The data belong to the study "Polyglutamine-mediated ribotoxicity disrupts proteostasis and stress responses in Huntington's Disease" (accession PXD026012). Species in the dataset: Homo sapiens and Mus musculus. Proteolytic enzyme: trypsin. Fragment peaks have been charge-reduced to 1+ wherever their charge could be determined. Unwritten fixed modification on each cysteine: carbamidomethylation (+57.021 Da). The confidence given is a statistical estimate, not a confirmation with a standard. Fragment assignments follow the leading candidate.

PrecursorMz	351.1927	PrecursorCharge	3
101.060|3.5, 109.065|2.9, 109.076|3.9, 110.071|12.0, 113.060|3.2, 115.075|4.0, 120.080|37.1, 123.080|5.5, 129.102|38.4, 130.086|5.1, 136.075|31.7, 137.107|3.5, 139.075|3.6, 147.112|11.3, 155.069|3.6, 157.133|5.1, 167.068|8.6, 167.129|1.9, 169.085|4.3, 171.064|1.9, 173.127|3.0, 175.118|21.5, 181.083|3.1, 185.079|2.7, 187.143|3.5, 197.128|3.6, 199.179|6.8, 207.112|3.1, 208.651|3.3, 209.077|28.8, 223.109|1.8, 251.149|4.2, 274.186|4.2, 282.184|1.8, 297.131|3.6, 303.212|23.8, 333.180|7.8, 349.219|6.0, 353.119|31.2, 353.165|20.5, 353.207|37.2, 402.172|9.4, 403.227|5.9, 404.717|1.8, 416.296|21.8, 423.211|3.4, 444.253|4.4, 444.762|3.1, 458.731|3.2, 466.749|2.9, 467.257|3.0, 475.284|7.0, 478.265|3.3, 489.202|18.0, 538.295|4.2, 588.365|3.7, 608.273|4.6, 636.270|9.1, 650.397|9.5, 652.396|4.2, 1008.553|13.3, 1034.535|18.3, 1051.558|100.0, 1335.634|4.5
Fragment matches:
y1 +R	175.12
y2 +K	303.21
y3 +L	416.30
y3++	208.65
y4++ +F	282.18
y5 +S	650.40
b3 +[Carbamyl]-SRD	402.17
b4 +S	489.20
b5 +F	636.27
a5	608.27
parent	1051.56
imm(F)	120.08
Plausible peptides: {"[Carbamyl]-SRDSFLKR": "35%"}
Precursor neutral mass: 1050.556 Da